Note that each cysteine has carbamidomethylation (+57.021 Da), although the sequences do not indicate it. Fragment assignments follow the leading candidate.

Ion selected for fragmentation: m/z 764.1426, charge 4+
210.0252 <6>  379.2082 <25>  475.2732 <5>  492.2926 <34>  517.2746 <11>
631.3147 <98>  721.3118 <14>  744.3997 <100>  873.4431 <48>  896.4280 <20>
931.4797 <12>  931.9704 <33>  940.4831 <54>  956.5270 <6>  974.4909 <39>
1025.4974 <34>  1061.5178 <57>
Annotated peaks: y4 at 517.27; y5 at 631.31; y6 at 744.40; y7 at 873.44; y8 at 974.49; y9 at 1061.52; b3 at 379.21; b4 at 492.29; b18^2 at 940.48; b9-17 at 956.53; b18-18^2 at 931.48; b18-17^2 at 931.97
Rank 1: QLHIPLGDVSVGKFSDGEISTEINENVR
Conf.: probable
Could also be: none
Elemental formula: C132H213N37O46 | Calculated mass: 3052.5465 Da | Error: -1.7 ppm | Backbone bonds with an ion: 9 of 27 | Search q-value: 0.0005 | Taxon: Pseudomonas putida

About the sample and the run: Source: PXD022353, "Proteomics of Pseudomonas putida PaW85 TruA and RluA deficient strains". The biological material was derived from Pseudomonas putida KT2440. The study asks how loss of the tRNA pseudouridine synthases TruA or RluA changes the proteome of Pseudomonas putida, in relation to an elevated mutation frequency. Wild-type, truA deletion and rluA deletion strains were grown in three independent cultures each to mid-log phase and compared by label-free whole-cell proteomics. Proteins were cut into peptides with trypsin. Acquisition was done on LTQ Orbitrap XL.